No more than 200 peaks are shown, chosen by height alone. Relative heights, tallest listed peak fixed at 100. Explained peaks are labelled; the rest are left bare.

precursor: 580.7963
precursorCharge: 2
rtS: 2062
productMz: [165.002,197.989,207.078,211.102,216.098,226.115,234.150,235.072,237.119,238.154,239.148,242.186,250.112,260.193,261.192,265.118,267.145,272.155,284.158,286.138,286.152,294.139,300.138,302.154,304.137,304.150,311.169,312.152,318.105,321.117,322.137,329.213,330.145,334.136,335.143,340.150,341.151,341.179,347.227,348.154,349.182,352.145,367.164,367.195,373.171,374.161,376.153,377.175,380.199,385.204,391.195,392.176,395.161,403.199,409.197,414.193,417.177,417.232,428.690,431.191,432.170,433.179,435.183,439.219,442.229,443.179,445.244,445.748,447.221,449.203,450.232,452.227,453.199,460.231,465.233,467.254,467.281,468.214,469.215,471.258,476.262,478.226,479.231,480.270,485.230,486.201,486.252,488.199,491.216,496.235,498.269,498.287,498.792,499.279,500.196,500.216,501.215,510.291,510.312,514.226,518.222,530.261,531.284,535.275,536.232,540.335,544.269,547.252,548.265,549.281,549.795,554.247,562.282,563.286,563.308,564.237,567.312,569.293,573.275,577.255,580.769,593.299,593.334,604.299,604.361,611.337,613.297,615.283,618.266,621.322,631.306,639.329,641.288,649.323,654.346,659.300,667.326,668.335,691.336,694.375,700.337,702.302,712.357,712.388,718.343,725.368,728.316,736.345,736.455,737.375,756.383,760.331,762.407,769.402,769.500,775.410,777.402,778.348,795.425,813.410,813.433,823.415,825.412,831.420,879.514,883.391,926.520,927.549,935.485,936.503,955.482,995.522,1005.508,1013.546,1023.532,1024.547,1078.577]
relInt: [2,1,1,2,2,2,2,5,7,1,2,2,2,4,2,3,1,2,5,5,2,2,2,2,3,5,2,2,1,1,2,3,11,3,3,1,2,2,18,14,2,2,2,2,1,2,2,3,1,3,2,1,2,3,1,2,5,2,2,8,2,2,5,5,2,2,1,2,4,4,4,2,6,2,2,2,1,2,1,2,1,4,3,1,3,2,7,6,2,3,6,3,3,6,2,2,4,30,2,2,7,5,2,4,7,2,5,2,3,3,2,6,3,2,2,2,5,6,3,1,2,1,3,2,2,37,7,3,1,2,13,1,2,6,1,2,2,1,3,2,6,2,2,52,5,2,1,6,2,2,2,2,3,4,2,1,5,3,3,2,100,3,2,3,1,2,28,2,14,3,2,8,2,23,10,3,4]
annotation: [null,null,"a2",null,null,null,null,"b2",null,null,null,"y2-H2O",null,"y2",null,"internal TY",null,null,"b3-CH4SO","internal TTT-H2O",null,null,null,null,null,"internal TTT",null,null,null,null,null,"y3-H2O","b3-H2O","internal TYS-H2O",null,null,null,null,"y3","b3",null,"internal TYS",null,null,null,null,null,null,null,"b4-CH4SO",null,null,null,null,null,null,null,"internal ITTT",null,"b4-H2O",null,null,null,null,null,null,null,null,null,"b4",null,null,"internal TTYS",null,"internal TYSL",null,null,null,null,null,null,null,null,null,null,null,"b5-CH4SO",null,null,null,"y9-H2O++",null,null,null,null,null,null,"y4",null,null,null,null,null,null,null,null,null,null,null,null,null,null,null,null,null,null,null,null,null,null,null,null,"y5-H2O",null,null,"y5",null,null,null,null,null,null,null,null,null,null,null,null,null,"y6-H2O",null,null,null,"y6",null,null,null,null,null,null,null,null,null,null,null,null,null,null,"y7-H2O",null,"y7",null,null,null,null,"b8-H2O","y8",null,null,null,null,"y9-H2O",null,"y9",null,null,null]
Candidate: M(+15.99)SITTTYSLK
Probability: 99%
Modifications: oxidation on M1; Elemental formula: C50H85N11O18S; Intensity explained: 50%; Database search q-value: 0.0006

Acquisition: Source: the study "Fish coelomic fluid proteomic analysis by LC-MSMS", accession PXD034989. Protease: trypsin. MS/MS acquired on timsTOF Pro.